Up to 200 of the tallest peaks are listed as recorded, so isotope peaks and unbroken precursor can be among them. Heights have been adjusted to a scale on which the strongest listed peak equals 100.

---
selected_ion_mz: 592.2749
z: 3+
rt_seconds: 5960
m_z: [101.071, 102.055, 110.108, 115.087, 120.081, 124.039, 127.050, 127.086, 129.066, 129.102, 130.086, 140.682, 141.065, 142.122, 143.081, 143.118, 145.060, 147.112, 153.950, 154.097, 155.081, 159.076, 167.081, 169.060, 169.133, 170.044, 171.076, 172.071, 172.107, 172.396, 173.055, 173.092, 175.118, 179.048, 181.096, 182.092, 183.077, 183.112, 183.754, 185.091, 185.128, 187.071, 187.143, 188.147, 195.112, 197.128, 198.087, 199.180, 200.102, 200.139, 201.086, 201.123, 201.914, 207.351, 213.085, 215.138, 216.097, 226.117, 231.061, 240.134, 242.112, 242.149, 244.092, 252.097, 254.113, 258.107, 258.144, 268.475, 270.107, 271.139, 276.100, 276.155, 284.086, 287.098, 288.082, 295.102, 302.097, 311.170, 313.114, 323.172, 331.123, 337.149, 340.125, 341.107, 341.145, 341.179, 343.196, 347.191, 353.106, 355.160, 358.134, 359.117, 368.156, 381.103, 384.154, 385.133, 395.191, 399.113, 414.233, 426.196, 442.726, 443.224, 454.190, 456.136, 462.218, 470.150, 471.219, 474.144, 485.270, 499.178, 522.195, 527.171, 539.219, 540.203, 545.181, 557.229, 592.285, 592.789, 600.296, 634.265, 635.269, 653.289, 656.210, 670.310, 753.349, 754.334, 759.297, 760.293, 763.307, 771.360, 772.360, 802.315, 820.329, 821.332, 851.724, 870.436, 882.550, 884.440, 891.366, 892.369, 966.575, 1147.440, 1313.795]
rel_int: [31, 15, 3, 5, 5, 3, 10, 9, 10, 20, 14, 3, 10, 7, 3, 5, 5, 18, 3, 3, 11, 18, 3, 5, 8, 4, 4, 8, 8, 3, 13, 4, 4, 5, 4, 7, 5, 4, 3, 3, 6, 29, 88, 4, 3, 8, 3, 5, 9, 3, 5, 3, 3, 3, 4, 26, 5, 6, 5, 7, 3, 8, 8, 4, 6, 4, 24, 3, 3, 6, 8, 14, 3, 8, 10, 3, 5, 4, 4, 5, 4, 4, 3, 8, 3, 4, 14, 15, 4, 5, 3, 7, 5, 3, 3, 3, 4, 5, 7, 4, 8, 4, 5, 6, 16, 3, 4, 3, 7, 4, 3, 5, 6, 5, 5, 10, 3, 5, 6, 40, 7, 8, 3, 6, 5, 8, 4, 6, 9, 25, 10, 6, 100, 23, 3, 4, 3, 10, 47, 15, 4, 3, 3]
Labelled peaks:
imm. Q	101.071
imm. E	102.055
internal-AA-CO	115.087
internal-AG	129.066
y(1)-H2O	129.102
y(1)-NH3	130.086
internal-AA	143.081
internal-DG-CO	145.060
y(1)	147.112
internal-AD-CO	159.076
internal-GN	172.071
internal-QA-CO	172.107
internal-DG	173.055
internal-AE-CO	173.092
internal-AE-H2O	183.077
internal-LA	185.128
internal-AD	187.071
a(2)	187.143
a(2) iso1	188.147
b(2)-H2O	197.128
internal-QA	200.102
internal-AE	201.086
b(2)	215.138
internal-DD	231.061
internal-IQ	242.149
internal-ADG	244.092
internal-AAD	258.107
y(2)-H2O	258.144
internal-QAA	271.139
y(2)	276.155
internal-EGD-H2O	284.086
internal-DGN	287.098
internal-GDD	288.082
internal-EGD	302.097
b(3)	343.196
y(3)	347.191
internal-ADGN	358.134
internal-GEGD	359.117
b(4)	414.233
y(4)	462.218
b(5)	485.270
b(6)	600.296
y(6)	634.265
y(6) iso1	635.269
b(8)-H2O	753.349
b(8)-NH3	754.334
y(7)	763.307
b(8)	771.360
b(8) iso1	772.360
y(8)-H2O	802.315
y(8)	820.329
y(8) iso1	821.332
b(9)	884.440
y(9)	891.366
y(9) iso1	892.369
Shortlist: {"TIQAADGNLAGEGDDAEK": "very high"}
PTMs: none; Mass error: +0.7 ppm; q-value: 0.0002; Neutral mass: 1773.803 Da; Residues whose order the peaks leave open: T1-I2, G7-N8, G13-D14

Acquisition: The sample is from Brugia malayi. Experimental condition: material: whole worms; time: adult male; treatment: PNGase F deglycosylation in 18O water; extract: total tryptic peptides (no enrichment). Protein cleavage by trypsin. Tandem mass spectra were obtained on Q Exactive.